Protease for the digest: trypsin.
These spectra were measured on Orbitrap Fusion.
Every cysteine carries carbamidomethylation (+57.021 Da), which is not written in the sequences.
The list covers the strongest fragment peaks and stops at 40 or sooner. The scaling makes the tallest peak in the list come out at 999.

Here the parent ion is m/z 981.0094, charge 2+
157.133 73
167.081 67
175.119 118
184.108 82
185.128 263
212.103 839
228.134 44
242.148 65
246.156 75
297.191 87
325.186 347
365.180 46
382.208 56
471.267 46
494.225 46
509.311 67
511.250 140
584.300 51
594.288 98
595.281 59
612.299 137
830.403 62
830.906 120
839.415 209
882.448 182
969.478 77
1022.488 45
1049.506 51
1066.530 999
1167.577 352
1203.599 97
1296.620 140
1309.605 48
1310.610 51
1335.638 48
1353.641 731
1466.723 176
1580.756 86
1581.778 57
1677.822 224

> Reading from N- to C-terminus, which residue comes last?
It is arginine (R).

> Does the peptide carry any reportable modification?
No reportable modification.

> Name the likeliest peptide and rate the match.
LAVPNIGETPSPSQTFFR (prob. 99%)

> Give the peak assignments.
157.13 a2, 175.12 y1, 184.11 internal PN-28, 185.13 b2, 212.10 internal PN, 228.13 internal NI, 325.19 internal PNI, 382.21 internal AVPN, 511.25 internal PNIGE, 612.30 internal PNIGET, 830.40 y15-18^2+, 830.91 y15-17^2+, 839.42 y15^2+, 882.45 y7, 969.48 y8, 1049.51 y9-17, 1066.53 y9, 1167.58 y10, 1296.62 y11, 1335.64 y12-18, 1353.64 y12, 1466.72 y13, 1580.76 y14, 1677.82 y15